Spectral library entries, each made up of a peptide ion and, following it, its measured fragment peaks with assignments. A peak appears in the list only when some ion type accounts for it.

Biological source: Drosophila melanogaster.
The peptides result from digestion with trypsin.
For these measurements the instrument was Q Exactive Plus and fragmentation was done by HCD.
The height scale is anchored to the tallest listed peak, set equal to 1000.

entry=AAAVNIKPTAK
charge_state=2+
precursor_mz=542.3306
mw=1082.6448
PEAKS
84.08  104 [imm K-NH3]
86.10  61 [imm L/I]
115.09  243 [a2]
129.10  195 [y1-H2O]
130.09  102 [y1-NH3]
143.08  549 [b2]
143.12  221 [AV-CO internal]
147.11  166 [y1]
171.11  114 [AV internal]
200.14  49 [y2-H2O]
214.12  1000 [b3]
218.15  64 [y2]
228.13  50 [NI internal]
285.16  106 [AVN internal]
285.19  320 [a4]
313.19  189 [b4]
377.73  74 [y7-NH3(2+)]
386.24  188 [y7(2+)]
398.24  92 [y4-H2O]
410.20  34 [b5-NH3]
416.25  449 [y4]
427.23  67 [b5]
427.26  64 [y8-NH3(2+)]
435.77  481 [y8(2+)]
471.29  714 [y9(2+)]
506.81  232 [y10(2+)]
523.29  86 [b6-NH3]
526.33  61 [y5-H2O]
533.32  86 [precursor-H2O(2+)]
540.31  90 [b6]
544.35  252 [y5]
657.43  214 [y6]
754.44  123 [y7-NH3]
771.47  842 [y7]
870.54  245 [y8]
937.55  38 [b10]
941.58  131 [y9]
//
Certainty: 0.99

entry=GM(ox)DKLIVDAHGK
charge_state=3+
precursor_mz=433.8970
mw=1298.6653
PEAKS
110.07  234 [imm H]
129.10  190 [y1-H2O]
141.07  114 [b2-CH4SO]
171.10  61 [y3(2+)]
195.09  49 [HG internal]
199.18  337 [LI-CO internal]
204.13  141 [y2]
205.06  91 [b2]
206.62  198 [y4(2+)]
209.10  91 [AH internal]
215.10  57 [VD internal]
227.18  83 [LI internal]
244.13  134 [DK internal]
264.13  97 [y5(2+)]
313.67  185 [y6(2+)]
320.09  65 [b3]
323.18  46 [y3-H2O]
324.13  125 [DAH internal]
341.19  311 [y3]
357.21  81 [DKL internal]
381.15  55 [DAHG internal]
395.20  55 [y4-NH3]
412.23  330 [y4]
414.89  58 [y11(3+)]
423.20  83 [VDAH internal]
448.19  255 [b4]
497.27  188 [b5-CH4SO]
509.25  76 [y5-H2O]
527.26  1000 [y5]
533.28  56 [a5]
543.26  144 [b5-H2O]
548.31  114 [y10(2+)]
561.27  746 [b5]
608.32  83 [y6-H2O]
610.36  176 [b6-CH4SO]
626.33  806 [y6]
646.36  63 [a6]
674.36  552 [b6]
739.41  112 [y7]
852.49  49 [y8]
//
Certainty: 0.99

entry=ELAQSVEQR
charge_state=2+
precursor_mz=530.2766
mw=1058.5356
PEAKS
84.05  195 [imm E-H2O]
86.10  866 [imm L/I]
101.07  258 [imm Q]
102.06  183 [a1]
157.13  91 [LA-CO internal]
175.12  354 [y1]
185.13  140 [LA internal]
200.10  370 [AQ internal]
215.14  1000 [a2]
216.10  51 [QS internal]
225.12  161 [b2-H2O]
243.13  479 [b2]
296.16  214 [b3-H2O]
303.18  279 [y2]
313.19  153 [LAQ internal]
314.17  75 [b3]
364.69  195 [y6-H2O(2+)]
373.69  77 [y6(2+)]
400.21  49 [y7-H2O(2+)]
400.70  101 [y7-NH3(2+)]
409.21  49 [y7(2+)]
424.22  83 [b4-H2O]
432.22  342 [y3]
511.25  53 [b5-H2O]
618.32  895 [y5]
729.35  154 [y6-NH3]
746.38  352 [y6]
817.42  563 [y7]
//
Certainty: 0.99